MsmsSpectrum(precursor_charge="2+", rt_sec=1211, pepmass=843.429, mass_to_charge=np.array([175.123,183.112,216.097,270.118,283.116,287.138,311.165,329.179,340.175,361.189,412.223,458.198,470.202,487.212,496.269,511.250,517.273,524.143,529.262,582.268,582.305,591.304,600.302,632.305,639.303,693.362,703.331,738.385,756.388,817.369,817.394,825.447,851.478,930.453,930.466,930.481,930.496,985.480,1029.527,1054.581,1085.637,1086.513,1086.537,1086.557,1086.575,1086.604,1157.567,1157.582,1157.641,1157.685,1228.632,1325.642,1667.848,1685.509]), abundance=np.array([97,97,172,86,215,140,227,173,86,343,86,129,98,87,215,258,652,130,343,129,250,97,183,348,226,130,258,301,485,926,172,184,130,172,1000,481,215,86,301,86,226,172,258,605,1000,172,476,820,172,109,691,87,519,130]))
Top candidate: ELSQAAGVLNADGVADR
Match probability: 99%
Matched intensity: 54%
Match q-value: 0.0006
Observed mass: 1684.843 Da
Stretches of unproven order: E1-Q4, G13-V14, A15-R17
Annotated peaks:
  361.19 y3
  517.27 y5
  632.31 y6
  703.33 y7
  817.37 y8
  930.47 y9
  1029.53 y10
  1086.56 y11
  1157.58 y12
  1228.63 y13
  529.26 b5
  600.30 b6
  756.39 b8
  511.25 b5-18
  639.30 b7-18
  738.39 b8-18
  851.48 b9-18
  216.10 int SQ
  287.14 int SQA

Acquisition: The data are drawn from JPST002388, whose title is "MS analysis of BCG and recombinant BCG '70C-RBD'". Sample details: organism: Mycobacterium bovis BCG; medium: Sauton medium; extract: SDS-PAGE gel band, in-gel trypsin digest. Proteins were proteolysed with trypsin. The peptides were measured on TripleTOF 5600.